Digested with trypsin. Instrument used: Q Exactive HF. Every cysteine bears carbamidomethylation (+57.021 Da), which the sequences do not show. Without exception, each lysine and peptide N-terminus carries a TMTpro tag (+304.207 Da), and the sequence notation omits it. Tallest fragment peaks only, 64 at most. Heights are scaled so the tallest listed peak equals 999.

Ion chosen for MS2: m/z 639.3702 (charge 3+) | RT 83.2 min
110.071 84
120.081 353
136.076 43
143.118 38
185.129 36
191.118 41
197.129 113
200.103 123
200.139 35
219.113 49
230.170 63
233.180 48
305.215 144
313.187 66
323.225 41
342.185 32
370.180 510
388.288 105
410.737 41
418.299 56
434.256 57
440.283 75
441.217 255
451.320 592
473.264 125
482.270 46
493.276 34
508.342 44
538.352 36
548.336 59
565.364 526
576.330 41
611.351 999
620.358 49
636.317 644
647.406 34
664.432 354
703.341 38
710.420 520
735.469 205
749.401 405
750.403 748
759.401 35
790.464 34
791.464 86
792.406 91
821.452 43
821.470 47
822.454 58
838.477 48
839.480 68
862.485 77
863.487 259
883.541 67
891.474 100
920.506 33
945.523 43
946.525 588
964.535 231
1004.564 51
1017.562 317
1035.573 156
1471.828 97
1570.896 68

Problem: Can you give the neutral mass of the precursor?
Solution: 1915.089 Da = 3 × (m/z − 1.00728).

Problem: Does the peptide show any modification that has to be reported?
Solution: Modifications to report: none.

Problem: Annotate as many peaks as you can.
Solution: 120.08 F immonium | 305.22 cleaved tag | 434.26 b1 | 451.32 y1 | 548.34 y2-NH3 | 565.36 y2 | 636.32 b3 | 647.41 y3-NH3 | 664.43 y3 | 735.47 y4 | 749.40 b4 | 862.49 b5 | 945.52 b6-H2O

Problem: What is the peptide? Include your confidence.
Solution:
- ESDIITAFAVNK (high, 99%)

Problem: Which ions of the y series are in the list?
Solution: y1, y2, y3 and y4.

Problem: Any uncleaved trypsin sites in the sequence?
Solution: No.